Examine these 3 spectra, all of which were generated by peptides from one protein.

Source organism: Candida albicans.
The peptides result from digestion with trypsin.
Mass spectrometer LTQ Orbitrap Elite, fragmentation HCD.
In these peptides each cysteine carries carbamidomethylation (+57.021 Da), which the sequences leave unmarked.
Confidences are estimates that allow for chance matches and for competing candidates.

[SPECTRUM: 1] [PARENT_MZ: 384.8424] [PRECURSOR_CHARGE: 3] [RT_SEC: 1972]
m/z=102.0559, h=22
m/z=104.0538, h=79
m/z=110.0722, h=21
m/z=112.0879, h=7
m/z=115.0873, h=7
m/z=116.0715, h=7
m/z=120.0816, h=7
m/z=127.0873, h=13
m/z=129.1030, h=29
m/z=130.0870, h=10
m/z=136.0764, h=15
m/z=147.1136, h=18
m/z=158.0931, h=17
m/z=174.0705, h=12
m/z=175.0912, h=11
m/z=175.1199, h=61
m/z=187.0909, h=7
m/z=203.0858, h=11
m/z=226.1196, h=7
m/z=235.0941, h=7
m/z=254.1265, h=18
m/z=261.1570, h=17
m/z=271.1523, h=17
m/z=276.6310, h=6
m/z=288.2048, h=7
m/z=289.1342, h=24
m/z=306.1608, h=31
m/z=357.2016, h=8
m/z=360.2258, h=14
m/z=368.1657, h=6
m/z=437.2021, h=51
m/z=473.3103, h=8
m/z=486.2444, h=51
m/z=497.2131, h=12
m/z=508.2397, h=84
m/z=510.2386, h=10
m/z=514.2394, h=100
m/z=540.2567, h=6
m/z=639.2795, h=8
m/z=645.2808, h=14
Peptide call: NRNEMAMMR
Assignment confidence: 0.99
Other possibilities: -
Peak identities:
102.0559,Imm-E
104.0538,Imm-M
112.0879,Imm-R-NH3
158.0931,y1-NH3
175.0912,internal MA-CO
175.1199,y1
203.0858,internal MA
254.1265,b2-NH3
271.1523,b2
289.1342,y2-NH3
306.1608,y2
357.2016,a3
368.1657,b3-NH3
437.2021,y3
486.2444,a4
497.2131,b4-NH3
508.2397,y4
514.2394,b4
639.2795,y5
645.2808,b5

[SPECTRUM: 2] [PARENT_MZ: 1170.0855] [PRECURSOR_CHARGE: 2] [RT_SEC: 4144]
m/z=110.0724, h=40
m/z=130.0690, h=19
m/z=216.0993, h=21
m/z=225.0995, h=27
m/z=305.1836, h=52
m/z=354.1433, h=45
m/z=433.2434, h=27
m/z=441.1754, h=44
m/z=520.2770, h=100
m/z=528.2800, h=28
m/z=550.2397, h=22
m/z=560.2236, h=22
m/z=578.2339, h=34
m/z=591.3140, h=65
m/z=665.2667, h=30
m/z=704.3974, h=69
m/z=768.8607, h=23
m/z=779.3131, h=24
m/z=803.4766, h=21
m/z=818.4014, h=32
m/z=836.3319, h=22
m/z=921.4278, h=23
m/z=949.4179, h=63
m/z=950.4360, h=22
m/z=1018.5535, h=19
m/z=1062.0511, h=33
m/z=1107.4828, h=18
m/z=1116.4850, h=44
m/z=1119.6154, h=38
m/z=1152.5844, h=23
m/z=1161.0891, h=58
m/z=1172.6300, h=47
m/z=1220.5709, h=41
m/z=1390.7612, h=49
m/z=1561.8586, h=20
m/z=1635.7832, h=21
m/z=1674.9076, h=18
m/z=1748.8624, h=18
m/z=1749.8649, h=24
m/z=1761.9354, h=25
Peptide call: SEHSHSNGISALTTNVLASQSAK
Assignment confidence: 0.99
Other possibilities: -
Peak identities:
110.0724,Imm-H
216.0993,internal TN
225.0995,internal HS
305.1836,y3
354.1433,b3
433.2434,y4
441.1754,b4
520.2770,y5
550.2397,a5
560.2236,b5-H2O
578.2339,b5
591.3140,y6
665.2667,b6
704.3974,y7
768.8607,b15++
779.3131,b7
818.4014,b16++
836.3319,b8
921.4278,a9
949.4179,b9
1018.5535,y10
1062.0511,y21++
1107.4828,b11
1119.6154,y11
1161.0891,precursor-H2O++
1220.5709,b12
1390.7612,y14
1635.7832,b16
1674.9076,y17
1748.8624,b17
1749.8649,b17 M+1
1761.9354,y18

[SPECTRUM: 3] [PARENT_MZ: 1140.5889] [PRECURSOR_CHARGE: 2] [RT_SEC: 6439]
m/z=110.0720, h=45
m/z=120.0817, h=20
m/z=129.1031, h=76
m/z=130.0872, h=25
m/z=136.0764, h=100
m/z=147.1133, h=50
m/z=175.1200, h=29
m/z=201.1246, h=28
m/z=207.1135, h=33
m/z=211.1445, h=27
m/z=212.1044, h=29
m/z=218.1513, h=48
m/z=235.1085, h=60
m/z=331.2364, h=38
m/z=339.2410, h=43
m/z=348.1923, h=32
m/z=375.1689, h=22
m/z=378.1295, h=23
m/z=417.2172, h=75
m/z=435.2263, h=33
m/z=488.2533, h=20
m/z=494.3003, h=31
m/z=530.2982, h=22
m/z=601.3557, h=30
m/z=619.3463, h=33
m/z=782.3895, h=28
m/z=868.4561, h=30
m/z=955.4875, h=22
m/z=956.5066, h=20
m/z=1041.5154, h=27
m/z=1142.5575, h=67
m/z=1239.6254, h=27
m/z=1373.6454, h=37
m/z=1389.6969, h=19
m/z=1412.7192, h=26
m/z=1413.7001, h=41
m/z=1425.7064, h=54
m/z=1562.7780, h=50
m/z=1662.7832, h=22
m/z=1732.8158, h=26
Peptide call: AYISIAVHGEGLNSPNYYLAK
Assignment confidence: 0.99
Other possibilities: -
Peak identities:
110.0720,Imm-H
129.1031,y1-H2O
130.0872,y1-NH3
136.0764,Imm-Y
147.1133,y1
201.1246,y2-NH3
207.1135,a2
212.1044,internal PN
218.1513,y2
235.1085,b2
331.2364,y3
348.1923,b3
375.1689,internal PNY
417.2172,b4-H2O
435.2263,b4
494.3003,y4
530.2982,b5-H2O
619.3463,b6
868.4561,y7
955.4875,y8
1239.6254,y11
1412.7192,b14
1425.7064,y13
1562.7780,y14

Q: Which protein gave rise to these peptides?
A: Cytochrome b-c1 complex reductase subunit, mitochondrial (COR1, A0A1D8PP59).

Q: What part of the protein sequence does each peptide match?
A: SEHSHSNGISALTTNVLASQSAK (55-77), AYISIAVHGEGLNSPNYYLAK (243-263), NRNEMAMMR (430-438).

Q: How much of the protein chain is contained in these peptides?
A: They account for 53 of the protein's 439 residues (12%).